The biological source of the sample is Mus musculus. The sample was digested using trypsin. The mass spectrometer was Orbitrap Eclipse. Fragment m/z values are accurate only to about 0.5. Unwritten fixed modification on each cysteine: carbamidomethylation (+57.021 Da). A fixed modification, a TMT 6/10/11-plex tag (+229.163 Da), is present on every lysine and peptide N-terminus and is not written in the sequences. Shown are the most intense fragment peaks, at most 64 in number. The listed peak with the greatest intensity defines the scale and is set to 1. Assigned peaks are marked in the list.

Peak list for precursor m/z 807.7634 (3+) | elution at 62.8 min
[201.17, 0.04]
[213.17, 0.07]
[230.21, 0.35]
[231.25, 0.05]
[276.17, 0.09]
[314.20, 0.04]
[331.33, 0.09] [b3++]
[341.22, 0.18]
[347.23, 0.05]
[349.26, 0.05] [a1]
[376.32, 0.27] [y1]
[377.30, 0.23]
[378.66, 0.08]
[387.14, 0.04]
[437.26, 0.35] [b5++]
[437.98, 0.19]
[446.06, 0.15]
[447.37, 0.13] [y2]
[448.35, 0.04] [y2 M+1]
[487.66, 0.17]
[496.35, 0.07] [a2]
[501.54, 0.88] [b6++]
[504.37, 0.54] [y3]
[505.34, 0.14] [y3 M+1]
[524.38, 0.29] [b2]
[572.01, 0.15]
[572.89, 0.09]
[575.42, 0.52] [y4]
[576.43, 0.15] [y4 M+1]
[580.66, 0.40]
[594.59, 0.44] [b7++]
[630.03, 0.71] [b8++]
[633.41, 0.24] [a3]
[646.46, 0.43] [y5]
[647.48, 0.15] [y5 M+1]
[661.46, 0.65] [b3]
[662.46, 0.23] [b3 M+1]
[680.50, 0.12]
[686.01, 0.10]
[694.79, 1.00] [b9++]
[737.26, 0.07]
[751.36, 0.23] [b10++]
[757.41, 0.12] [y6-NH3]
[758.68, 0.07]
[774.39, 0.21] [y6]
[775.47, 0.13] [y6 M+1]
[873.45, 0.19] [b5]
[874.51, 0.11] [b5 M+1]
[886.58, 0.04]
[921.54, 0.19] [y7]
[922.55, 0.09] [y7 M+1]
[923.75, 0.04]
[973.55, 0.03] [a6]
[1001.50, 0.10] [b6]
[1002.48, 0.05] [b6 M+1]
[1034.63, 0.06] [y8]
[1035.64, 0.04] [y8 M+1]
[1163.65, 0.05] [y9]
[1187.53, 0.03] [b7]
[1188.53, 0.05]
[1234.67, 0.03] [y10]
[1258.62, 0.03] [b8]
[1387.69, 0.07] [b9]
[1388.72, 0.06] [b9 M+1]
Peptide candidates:
1. FFHPDQWAELFQAAGAK: 0.99
Modifications: only the fixed ones | Formula: C110[13C]8H167N25[15N]2O28 | Theoretical neutral mass: 2420.2683 Da | Intensity explained: 76% | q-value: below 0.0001 | Taxon: Mus musculus | Neutral mass: 2420.268 Da | Residues the ladder does not order: F1-F2, P4-D5